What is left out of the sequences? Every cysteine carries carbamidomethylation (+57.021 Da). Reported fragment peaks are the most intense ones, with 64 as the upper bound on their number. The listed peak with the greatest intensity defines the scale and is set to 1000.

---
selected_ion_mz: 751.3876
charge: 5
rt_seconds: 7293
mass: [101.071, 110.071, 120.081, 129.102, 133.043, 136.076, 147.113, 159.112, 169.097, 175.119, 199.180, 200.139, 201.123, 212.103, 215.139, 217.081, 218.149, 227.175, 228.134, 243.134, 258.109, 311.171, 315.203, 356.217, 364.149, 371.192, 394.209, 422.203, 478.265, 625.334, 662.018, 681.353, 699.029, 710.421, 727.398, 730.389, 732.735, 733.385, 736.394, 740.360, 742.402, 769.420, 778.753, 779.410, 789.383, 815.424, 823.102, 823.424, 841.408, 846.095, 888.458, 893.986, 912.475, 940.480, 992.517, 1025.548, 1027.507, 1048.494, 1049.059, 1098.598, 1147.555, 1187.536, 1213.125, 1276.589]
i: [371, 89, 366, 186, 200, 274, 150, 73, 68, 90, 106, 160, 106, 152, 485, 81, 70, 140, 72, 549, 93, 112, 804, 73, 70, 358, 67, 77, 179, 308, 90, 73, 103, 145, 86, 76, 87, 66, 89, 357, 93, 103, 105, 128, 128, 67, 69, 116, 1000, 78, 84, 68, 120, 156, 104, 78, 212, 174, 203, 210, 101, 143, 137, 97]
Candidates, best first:
* LEQPNVVISLSRTEALNHHNTLVCSVTDFYPAK: very likely
Modified residues: only the fixed ones; Intensity explained: 67%; Cleavages seen: 14 of 32; Measured neutral mass: 3751.902 Da
Interpreted peaks: 147.113 [y(1)] | 218.149 [y(2)] | 315.203 [y(3)] | 478.265 [y(4)] | 625.334 [y(5)] | 740.360 [y(6)] | 841.408 [y(7)] | 940.480 [y(8)] | 1027.507 [y(9)] | 1187.536 [y(10)] | 243.134 [b(2)] | 371.192 [b(3)] | 681.353 [b(6)] | 823.102 [b(22)^3] | 129.102 [y(1)-18] | 200.139 [y(2)-18] | 201.123 [y(2)-17] | 215.139 [a(2)] | 169.097 [int(PA)] | 212.103 [int(PN)] | 217.081 [int(TD)] | 228.134 [int(LN)] | 258.109 [int(EQ)] | 311.171 [int(PNV)] | 364.149 [int(TDF)] | 101.071 [Imm-Q] | 110.071 [Imm-H] | 120.081 [Imm-F] | 133.043 [Imm-C(cam)] | 136.076 [Imm-Y]
Probably mixed in: ILEVCVWDAELR (2+), giving 175.119 [y(1)] | 227.175 [b(2)] | 356.217 [b(3)] | 789.383 [y(6)] | 888.458 [y(7)] | 1147.555 [y(9)] | 1276.589 [y(10)]

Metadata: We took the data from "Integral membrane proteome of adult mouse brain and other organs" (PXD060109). organism=Mus musculus. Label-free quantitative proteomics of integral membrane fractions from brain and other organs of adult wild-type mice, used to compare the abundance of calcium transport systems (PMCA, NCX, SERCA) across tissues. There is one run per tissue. Recorded for this sample: genotype: wild type; material: spleen; extract: integral membrane fraction (carbonate-extracted); time: adult. The sample was digested using trypsin.